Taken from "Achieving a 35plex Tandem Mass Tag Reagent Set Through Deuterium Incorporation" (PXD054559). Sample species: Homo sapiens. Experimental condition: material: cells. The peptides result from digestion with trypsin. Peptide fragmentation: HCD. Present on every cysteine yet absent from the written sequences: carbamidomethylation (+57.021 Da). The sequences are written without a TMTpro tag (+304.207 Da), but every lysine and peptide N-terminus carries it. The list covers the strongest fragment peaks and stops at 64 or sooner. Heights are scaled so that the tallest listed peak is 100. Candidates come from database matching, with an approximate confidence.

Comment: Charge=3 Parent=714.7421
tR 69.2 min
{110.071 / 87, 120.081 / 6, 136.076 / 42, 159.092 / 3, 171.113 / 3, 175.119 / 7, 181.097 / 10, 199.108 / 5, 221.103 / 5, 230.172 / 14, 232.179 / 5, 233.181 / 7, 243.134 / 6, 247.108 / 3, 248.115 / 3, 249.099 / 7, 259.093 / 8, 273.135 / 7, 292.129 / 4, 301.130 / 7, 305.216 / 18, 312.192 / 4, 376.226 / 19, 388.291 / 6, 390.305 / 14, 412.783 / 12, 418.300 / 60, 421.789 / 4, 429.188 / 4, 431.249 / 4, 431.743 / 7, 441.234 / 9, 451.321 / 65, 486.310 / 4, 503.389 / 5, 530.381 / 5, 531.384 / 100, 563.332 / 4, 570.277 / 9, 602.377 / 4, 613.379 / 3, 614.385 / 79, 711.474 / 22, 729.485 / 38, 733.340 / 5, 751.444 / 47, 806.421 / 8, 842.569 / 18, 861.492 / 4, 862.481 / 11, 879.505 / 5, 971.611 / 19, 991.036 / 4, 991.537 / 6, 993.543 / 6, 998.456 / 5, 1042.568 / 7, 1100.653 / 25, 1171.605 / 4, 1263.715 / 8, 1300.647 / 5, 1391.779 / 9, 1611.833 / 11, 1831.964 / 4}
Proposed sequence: IIPTLEEYQHYK
Match probability: 0.99
Modifications: only the fixed ones
Elemental formula: C88[13C]14H158N18[15N]4O27
Theoretical neutral mass: 2141.2018 Da
Precursor mass error: +1.3 ppm
Share of listed intensity explained: 86%
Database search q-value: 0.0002
Protein match: Isoform 3 of Heterogeneous nuclear ribonucleoprotein K (HNRNPK, P61978-3)
Position in protein: 104-115
Species: Homo sapiens
Measured neutral mass: 2141.204 Da
Explained peaks: 110.07: imm H, 136.08: imm Y, 171.11: int. PT-CO, 181.10: int. PT-H2O, 199.11: int. PT, 243.13: int. LE, 259.09: int. EE, 273.14: int. HY-CO, 292.13: int. YQ, 301.13: int. HY, 305.22: intact tag, 312.19: int. IPT, 376.23: y3++, 390.31: a1, 418.30: b1, 429.19: int. YQH, 431.74: y4-NH3++, 441.23: int. PTLE, 451.32: y1, 503.39: a2, 531.38: b2, 570.28: int. PTLEE, 614.39: y2, 711.47: b4-H2O, 729.49: b4, 733.34: int. PTLEEY, 751.44: y3, 806.42: y10++, 842.57: b5, 861.49: y4-H2O, 862.48: y4-NH3, 879.51: y4, 971.61: b6, 1042.57: y5, 1100.65: b7, 1171.61: y6, 1263.72: b8, 1300.65: y7, 1391.78: b9, 1611.83: y10